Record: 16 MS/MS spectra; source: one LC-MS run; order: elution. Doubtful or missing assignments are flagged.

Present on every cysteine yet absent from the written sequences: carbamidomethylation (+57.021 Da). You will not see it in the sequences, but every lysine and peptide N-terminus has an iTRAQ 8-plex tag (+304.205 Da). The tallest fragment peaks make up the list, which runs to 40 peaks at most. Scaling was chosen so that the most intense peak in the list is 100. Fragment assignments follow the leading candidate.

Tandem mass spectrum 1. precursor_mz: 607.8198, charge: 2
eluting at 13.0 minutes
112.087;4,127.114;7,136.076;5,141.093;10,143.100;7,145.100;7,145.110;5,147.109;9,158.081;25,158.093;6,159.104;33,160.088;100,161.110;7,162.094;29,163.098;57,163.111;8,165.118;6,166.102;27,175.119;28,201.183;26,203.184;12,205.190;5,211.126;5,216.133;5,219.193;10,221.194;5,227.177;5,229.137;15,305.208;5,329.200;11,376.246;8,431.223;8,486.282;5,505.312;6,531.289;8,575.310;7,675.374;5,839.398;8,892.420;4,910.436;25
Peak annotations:
- 175.119: y(1)
- 376.246: b(1)
- 839.398: y(8)
- 158.093: y(1)-NH3
- 136.076: imm(Y)
- 675.374: b(5)
- 112.087: imm(R-NH3)
Best hit: AGGNAYTTR, 0.50

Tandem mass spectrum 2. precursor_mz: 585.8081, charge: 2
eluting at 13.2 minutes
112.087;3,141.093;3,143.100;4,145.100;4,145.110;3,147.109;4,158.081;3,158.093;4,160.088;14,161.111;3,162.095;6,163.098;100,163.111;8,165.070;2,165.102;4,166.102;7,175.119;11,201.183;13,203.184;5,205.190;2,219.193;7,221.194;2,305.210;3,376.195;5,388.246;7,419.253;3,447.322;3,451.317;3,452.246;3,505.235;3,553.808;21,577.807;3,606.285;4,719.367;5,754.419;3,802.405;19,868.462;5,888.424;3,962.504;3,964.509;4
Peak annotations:
- 553.808: p-CH4SO^2+
- 175.119: y(1)
- 376.195: y(3)
- 719.367: y(6)
- 158.093: y(1)-NH3
- 606.285: y(5)
- 305.210: tag ion
- 112.087: imm(R-NH3)
- 505.235: y(4)
- 452.246: b(1)
Best hit: M[Oxidation]ITENSR, 0.90
Modifications: oxidation on M1
Molecular formula: C40[13C]7H83N14[15N]O17S
Precursor mass error: -0.1 ppm
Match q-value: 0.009

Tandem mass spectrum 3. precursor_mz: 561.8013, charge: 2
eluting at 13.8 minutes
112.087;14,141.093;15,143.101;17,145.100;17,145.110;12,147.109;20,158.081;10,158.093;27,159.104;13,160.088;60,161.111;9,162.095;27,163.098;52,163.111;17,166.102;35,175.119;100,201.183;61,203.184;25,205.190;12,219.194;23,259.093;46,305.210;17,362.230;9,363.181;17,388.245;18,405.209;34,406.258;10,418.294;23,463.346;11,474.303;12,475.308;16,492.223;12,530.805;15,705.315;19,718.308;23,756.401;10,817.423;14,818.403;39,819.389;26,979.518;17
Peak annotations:
- 175.119: y(1)
- 405.209: y(3)
- 158.093: y(1)-NH3
- 418.294: b(1)
- 705.315: y(6)
- 112.087: imm(R-NH3)
Best hit: IANDTER, 0.30

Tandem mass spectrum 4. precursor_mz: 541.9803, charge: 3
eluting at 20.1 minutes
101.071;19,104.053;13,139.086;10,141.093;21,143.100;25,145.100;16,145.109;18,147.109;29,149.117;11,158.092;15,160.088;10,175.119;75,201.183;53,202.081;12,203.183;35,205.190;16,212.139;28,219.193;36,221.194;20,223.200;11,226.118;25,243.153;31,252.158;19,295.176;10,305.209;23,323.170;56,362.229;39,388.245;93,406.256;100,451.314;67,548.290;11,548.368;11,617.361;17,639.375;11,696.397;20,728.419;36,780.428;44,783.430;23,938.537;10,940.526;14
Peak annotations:
- 406.256: b(1)
- 451.314: y(1)
- 323.170: PPQ internal
- 728.419: b(4)
- 783.430: y(5)
- 305.209: tag ion
- 696.397: y(4)
- 101.071: imm(Q)
- 104.053: imm(M)
- 202.081: SGG internal
- 639.375: y(3)
Best hit: TPPQISGGMK, 0.95
Modifications: only the fixed ones
Molecular formula: C57[13C]14H122N18[15N]2O20S
Precursor mass error: -5.2 ppm
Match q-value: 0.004

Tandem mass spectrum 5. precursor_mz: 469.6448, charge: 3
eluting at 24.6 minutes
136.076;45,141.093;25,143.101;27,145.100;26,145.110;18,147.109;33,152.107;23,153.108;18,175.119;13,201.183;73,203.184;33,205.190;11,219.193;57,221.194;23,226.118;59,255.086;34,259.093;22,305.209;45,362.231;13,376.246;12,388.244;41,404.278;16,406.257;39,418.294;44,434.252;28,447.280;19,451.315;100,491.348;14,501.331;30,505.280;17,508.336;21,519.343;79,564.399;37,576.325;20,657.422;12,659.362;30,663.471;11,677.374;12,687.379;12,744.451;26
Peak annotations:
- 451.315: y(1)
- 519.343: b(2)
- 305.209: tag ion
- 406.257: b(1)
- 564.399: y(2)
- 501.331: y(6)^2+
- 744.451: b(4)
- 491.348: a(2)
- 663.471: y(3)
Best hit: TLPQVLK, 0.85
Modifications: only the fixed ones
Molecular formula: C51[13C]14H115N15[15N]2O16
Precursor mass error: +0.5 ppm
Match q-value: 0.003

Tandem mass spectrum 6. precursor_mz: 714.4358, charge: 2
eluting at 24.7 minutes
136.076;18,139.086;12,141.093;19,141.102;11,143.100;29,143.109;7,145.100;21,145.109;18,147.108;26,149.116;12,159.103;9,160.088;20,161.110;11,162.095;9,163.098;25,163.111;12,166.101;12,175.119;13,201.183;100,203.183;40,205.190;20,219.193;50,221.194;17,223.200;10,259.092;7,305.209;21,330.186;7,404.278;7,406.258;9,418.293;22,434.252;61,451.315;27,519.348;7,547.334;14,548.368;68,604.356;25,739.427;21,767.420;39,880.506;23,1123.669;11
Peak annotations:
- 548.368: y(2)
- 434.252: b(1)
- 767.420: b(4)
- 451.315: y(1)
- 604.356: b(3)
- 880.506: b(5)
- 739.427: a(4)
- 305.209: tag ion
- 136.076: imm(Y)
- 547.334: b(2)
- 406.258: a(1)
Best hit: ELGYLPK, 0.90
Modifications: only the fixed ones
Molecular formula: C53[13C]14H110N14[15N]2O17
Precursor mass error: -5.2 ppm
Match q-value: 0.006

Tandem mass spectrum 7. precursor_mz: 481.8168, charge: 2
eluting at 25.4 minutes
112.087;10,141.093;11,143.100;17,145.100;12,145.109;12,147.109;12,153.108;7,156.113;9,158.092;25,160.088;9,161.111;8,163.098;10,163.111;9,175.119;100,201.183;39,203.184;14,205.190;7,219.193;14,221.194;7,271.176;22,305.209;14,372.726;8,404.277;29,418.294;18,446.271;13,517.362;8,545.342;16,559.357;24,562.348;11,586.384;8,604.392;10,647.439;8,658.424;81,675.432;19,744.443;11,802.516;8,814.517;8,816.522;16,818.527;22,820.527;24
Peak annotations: nothing assigned
Best hit: unknown

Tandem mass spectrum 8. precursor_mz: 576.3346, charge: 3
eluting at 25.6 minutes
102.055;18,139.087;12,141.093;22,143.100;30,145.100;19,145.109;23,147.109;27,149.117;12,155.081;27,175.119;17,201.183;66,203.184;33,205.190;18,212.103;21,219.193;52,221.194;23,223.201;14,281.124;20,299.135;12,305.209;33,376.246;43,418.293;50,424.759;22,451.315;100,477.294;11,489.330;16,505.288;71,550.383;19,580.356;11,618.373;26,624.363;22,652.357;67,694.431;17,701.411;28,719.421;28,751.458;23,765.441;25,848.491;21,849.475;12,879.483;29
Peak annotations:
- 451.315: y(1)
- 505.288: b(2)
- 652.357: b(3)
- 376.246: b(1)
- 305.209: tag ion
- 879.483: b(5)
- 765.441: b(4)
- 751.458: y(5)
- 624.363: a(3)
- 424.759: y(6)^2+
- 212.103: PGG internal
- 550.383: y(2)
- 102.055: imm(E)
- 694.431: y(4)
- 299.135: PGGS internal
- 477.294: a(2)
Best hit: AEFLNPGGSVK, 0.99
Modifications: only the fixed ones
Molecular formula: C64[13C]14H127N19[15N]2O22
Precursor mass error: -3.2 ppm
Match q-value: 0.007

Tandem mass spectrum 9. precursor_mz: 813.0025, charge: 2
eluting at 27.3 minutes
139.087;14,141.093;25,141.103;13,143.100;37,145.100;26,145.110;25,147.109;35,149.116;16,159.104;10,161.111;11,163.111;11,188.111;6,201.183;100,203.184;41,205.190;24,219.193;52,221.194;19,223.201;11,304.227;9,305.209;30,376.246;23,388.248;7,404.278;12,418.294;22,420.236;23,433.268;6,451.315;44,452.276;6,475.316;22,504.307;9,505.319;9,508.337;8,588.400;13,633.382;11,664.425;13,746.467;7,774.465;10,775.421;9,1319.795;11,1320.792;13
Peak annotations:
- 451.315: y(1)
- 633.382: b(3)
- 505.319: b(2)
- 746.467: b(4)
Best hit: TVQLLVSEK, 0.45

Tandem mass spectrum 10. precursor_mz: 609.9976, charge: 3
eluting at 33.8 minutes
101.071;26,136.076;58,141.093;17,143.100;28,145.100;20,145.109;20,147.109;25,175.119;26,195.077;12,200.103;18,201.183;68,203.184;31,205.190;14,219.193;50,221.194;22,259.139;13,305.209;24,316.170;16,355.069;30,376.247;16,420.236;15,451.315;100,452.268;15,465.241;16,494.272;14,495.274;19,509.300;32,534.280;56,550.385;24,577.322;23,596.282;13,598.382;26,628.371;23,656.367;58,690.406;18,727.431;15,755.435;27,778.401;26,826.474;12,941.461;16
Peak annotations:
- 451.315: y(1)
- 656.367: b(3)
- 509.300: b(2)
- 755.435: b(4)
- 598.382: y(2)
- 101.071: imm(Q)
- 305.209: tag ion
- 628.371: a(3)
- 727.431: y(3)
- 826.474: b(5)
Best hit: FGFVAQM[Oxidation]EFK, 0.90
Modifications: oxidation on M7
Molecular formula: C72[13C]14H130N18[15N]2O21S
Precursor mass error: -7.7 ppm
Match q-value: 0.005

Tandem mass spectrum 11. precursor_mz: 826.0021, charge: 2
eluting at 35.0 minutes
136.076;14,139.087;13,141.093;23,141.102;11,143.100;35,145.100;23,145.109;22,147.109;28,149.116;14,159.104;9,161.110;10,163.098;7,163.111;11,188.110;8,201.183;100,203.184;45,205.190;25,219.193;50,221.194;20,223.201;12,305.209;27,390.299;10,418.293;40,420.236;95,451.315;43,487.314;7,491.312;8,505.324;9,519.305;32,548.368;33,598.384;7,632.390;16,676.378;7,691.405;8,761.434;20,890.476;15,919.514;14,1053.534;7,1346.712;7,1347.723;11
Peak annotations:
- 451.315: y(1)
- 418.293: b(1)
- 548.368: y(2)
- 305.209: tag ion
- 919.514: b(5)
- 390.299: a(1)
- 505.324: b(2)
- 691.405: b(3)
- 487.314: b(2)-H2O
Best hit: ISWVEIAPK, 0.85
Modifications: only the fixed ones
Molecular formula: C64[13C]14H127N17[15N]2O19
Precursor mass error: -4.2 ppm
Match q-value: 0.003

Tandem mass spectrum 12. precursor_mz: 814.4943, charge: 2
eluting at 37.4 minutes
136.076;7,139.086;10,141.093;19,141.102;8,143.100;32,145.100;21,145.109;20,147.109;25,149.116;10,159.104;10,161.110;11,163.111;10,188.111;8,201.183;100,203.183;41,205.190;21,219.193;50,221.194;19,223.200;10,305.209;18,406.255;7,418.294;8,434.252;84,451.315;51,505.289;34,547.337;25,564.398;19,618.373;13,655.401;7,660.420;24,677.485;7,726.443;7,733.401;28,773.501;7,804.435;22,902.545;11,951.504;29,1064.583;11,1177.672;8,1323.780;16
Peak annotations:
- 434.252: b(1)
- 451.315: y(1)
- 547.337: b(2)
- 660.420: b(3)
- 305.209: tag ion
- 902.545: b(5)
- 1177.672: b(8)
- 655.401: y(3)
- 726.443: y(4)
- 773.501: b(4)
- 406.255: a(1)
Best hit: ELLLEAGFK, 0.90
Modifications: only the fixed ones
Molecular formula: C62[13C]14H126N16[15N]2O20
Precursor mass error: -4.0 ppm
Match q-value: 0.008
Apparently also in the isolation window: EAIDAFILK (2+), giving b(2) 505.289, y(2) 564.398, b(3) 618.373, y(3) 677.485, b(4) 733.401, b(5) 804.435, b(6) 951.504, b(7) 1064.583

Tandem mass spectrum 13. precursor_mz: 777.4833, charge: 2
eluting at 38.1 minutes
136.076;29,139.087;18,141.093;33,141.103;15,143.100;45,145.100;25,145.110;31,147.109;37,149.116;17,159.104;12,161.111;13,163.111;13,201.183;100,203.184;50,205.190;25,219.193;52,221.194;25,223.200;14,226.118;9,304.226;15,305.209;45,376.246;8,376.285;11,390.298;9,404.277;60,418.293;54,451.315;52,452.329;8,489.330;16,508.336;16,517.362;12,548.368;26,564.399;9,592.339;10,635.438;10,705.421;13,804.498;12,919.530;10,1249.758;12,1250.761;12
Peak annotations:
- 418.293: b(1)
- 451.315: y(1)
- 305.209: tag ion
- 489.330: b(2)
- 804.498: b(5)
- 635.438: y(3)
- 919.530: b(6)
- 564.399: y(2)
- 390.298: a(1)
Best hit: LATLTDALK, 0.85
Modifications: only the fixed ones
Molecular formula: C56[13C]14H124N16[15N]2O20
Precursor mass error: -8.3 ppm
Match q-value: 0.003

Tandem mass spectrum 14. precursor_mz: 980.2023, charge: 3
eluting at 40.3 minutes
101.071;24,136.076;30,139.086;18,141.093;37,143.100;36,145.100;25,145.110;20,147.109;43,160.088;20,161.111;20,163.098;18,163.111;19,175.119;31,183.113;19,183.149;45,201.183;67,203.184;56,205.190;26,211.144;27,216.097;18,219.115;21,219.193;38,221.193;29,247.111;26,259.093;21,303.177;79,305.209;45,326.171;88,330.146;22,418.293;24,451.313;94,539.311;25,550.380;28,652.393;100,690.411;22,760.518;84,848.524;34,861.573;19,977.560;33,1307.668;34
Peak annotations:
- 652.393: b(3)
- 451.313: y(1)
- 326.171: PVE internal
- 760.518: y(4)
- 305.209: tag ion
- 1307.668: b(9)
- 848.524: b(5)
- 977.560: b(6)
- 550.380: y(2)
- 539.311: b(2)
- 330.146: MTP internal
- 861.573: y(5)
- 216.097: GTG internal
Best hit: SFLPVESENPIDVGTGMTPLVK, 0.90
Modifications: only the fixed ones
Molecular formula: C118[13C]14H216N30[15N]2O40S
Precursor mass error: -4.5 ppm
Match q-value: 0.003

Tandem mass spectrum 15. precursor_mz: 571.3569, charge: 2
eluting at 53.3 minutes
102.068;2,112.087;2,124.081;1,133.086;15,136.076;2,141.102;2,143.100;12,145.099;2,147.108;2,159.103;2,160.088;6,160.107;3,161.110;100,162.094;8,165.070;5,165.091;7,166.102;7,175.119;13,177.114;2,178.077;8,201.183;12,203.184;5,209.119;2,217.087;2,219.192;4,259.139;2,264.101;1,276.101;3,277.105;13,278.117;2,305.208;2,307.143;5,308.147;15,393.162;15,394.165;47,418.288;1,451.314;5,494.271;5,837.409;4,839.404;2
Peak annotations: nothing assigned
Best hit: not identified

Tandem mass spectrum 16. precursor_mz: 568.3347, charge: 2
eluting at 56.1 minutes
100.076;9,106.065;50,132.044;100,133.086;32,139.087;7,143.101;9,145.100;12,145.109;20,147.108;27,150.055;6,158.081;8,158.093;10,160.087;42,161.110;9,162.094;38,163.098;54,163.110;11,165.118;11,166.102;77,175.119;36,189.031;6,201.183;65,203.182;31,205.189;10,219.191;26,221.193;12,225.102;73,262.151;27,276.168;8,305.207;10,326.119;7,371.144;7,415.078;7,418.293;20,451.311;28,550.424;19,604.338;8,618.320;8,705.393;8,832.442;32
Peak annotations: nothing assigned
Best hit: no peptide assigned

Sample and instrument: In terms of species, the sample is from Microcystis aeruginosa. Experimental condition: strain: FACHB-905; material: cells; medium: BG-11 with varied phosphorus; time: 7 days; mixed conditions: phosphorus 5.4 mg/L (2 replicates), 0.054 mg/L (3 replicates), 0 mg/L (3 replicates); fraction: SCX fraction 6. Digestion enzyme: trypsin. The spectra come from Q Exactive HF, and fragmentation was by HCD.